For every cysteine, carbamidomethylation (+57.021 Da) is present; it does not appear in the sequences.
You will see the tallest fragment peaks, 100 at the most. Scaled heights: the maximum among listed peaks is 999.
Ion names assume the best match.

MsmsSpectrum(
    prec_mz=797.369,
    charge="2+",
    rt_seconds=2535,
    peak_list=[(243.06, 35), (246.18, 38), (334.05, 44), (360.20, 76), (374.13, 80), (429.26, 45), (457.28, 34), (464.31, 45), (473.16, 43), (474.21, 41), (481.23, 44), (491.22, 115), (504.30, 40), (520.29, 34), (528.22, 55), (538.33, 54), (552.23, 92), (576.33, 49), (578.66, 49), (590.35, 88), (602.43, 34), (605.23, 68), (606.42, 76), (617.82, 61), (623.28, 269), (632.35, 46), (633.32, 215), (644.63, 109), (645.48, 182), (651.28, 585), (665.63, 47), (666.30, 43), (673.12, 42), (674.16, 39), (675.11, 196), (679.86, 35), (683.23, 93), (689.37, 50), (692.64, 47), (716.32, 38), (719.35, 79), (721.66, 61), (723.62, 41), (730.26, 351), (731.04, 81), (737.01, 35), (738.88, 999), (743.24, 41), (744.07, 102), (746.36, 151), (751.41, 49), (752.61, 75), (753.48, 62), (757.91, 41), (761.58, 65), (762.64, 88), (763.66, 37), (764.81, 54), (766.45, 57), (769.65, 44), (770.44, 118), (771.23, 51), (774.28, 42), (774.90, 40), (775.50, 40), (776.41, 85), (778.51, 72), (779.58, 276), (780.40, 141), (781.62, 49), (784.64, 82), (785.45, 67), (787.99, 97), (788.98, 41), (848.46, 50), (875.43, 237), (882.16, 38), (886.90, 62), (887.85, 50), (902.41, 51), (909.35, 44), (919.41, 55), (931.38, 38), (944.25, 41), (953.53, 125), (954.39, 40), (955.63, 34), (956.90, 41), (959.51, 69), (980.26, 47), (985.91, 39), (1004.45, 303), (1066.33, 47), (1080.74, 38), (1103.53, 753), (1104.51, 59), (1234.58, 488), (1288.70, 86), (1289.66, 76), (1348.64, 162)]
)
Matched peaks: 246.18 -> y2 +QV, 360.20 -> y3 +N, 491.22 -> y4 +M, 590.35 -> y5 +V, 719.35 -> y6 +E, 848.46 -> y7 +E, 919.41 -> y8 +A, 528.22 -> b4, 746.36 -> b6 +FA, 875.43 -> b7 +E, 1004.45 -> b8 +E, 1103.53 -> b9 +V, 552.23 -> b9^2+, 1234.58 -> b10 +M, 1348.64 -> b11 +N, 738.88 -> b12^2+ +Q, 902.41 -> y8-NH3, 1104.51 -> b9 13C
Proposed peptide: RQENFAEEVMNQV
Probability correct: 0.99
Modified residues: none
Formula: C66H104N20O24S
Calculated monoisotopic mass: 1592.7253 Da
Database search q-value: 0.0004
Protein's organism: Bacillus subtilis
Measured neutral mass: 1592.723 Da
Termini: one end was not made by the enzyme

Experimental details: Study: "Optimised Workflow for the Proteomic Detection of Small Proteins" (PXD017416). Sample species: Bacillus subtilis subsp. subtilis str. 168. Recorded for this sample: strain: 168 trp+; material: cells (intracellular proteins); extract: Lys-C digest; method: LTQ Orbitrap Elite, CID. Precursor fragmentation: CID. Low-resolution MS/MS; allow 0.5 m/z on fragment masses.